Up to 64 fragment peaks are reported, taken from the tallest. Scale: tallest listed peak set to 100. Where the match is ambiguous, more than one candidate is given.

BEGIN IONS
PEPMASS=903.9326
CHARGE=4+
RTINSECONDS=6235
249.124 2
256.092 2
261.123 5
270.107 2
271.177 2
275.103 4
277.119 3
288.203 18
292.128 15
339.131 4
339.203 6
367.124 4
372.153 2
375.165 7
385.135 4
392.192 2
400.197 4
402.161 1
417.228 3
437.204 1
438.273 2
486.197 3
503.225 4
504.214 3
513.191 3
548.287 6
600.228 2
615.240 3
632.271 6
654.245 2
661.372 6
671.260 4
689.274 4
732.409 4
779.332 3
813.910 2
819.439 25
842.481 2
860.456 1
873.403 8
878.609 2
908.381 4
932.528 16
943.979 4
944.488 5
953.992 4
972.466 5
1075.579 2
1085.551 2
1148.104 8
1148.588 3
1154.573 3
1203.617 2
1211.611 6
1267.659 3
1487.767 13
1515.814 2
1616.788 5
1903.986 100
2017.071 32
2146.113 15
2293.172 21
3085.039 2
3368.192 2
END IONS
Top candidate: QDSAESAPYNQEFEIPYRPNMNVISALMEIR [highly likely]
Theoretical neutral mass: 3611.7025 Da | Bond coverage: 14 of 30 | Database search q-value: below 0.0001 | Protein: succinate dehydrogenase (BG04_1714, A0A0B6AAH0) | Order not shown by the fragments: Q1-A4, E5-A7, P8-Q11, P16-R18, P19-V23, M28-E29, I30-R31
Assigned peaks: {"1903.99": "y16", "2017.07": "y17", "819.44": "y7", "2293.17": "y19", "288.20": "y2", "932.53": "y8", "2146.11": "y18", "1487.77": "y13", "375.17": "internal-PYN", "548.29": "y4", "661.37": "y5", "632.27": "internal-PYNQE", "1211.61": "y20(2+)", "944.49": "y16-NH3(2+) isotope", "261.12": "internal-PY", "503.23": "internal-PYNQ", "732.41": "y6", "943.98": "y16-NH3(2+)", "671.26": "b7-H2O", "385.14": "b4-NH3", "689.27": "b7", "277.12": "internal-EF", "779.33": "internal-PYNQEF", "513.19": "b5-H2O", "271.18": "y2-NH3", "372.15": "internal-NQE", "600.23": "b6-H2O", "249.12": "internal-EF-CO", "402.16": "b4"}

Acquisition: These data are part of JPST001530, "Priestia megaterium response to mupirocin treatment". The analysed material came from Priestia megaterium NBRC 15308 = ATCC 14581. Conditions of this sample: strain: NBRC 15308 (ATCC 14581). The digestion used trypsin. The spectra were recorded on Q Exactive.